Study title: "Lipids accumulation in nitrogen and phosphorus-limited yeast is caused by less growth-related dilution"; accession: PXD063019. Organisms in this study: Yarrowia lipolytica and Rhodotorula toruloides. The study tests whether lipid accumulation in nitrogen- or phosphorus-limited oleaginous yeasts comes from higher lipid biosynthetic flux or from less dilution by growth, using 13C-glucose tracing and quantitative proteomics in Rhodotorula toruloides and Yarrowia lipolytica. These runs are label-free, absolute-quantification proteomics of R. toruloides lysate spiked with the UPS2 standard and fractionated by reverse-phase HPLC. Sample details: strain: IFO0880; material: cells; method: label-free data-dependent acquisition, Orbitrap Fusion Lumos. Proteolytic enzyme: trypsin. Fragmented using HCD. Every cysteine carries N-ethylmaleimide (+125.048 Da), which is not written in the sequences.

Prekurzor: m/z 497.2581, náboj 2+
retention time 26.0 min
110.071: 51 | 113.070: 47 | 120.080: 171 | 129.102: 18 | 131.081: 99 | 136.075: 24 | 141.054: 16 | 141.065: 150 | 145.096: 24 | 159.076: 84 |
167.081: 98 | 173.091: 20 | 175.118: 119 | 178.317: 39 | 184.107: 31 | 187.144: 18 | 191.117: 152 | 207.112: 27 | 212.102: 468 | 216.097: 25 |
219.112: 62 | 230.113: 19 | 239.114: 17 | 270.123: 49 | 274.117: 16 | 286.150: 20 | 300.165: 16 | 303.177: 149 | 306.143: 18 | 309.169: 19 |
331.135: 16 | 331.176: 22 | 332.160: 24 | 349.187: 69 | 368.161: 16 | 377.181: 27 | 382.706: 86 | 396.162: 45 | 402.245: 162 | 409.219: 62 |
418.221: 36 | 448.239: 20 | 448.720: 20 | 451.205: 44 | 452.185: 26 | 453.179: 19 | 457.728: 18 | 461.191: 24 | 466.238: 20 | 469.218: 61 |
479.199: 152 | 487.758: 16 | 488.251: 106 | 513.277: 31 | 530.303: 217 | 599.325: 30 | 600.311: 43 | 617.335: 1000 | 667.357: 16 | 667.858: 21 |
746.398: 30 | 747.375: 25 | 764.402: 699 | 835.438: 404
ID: GTAFSQVQR
Certainty: 99%
Next best: none
Chemical formula: C42H68N14O14; Mass error: -2.3 ppm; Share of listed intensity explained: 82%; Bond coverage: 7 of 8; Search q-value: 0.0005; Order taken from the database: G1-T2
Assigned peaks:
- imm. F, 120.080
- a2, 131.081
- b2-H2O, 141.065
- internal TA-CO, 145.096
- b2, 159.076
- internal TA, 173.091
- y1, 175.118
- internal AF-CO, 191.117
- b3-H2O, 212.102
- internal SQ, 216.097
- internal AF, 219.112
- b3, 230.113
- y2-NH3, 286.150
- y5-H2O++, 300.165
- y2, 303.177
- internal AFS, 306.143
- y5++, 309.169
- a4, 349.187
- b4, 377.181
- y6++, 382.706
- y3, 402.245
- y7-H2O++, 409.219
- y7++, 418.221
- p-H2O++, 488.251
- y4-NH3, 513.277
- y4, 530.303
- y5-H2O, 599.325
- y5-NH3, 600.311
- y5, 617.335
- y6-H2O, 746.398
- y6-NH3, 747.375
- y6, 764.402
- y7, 835.438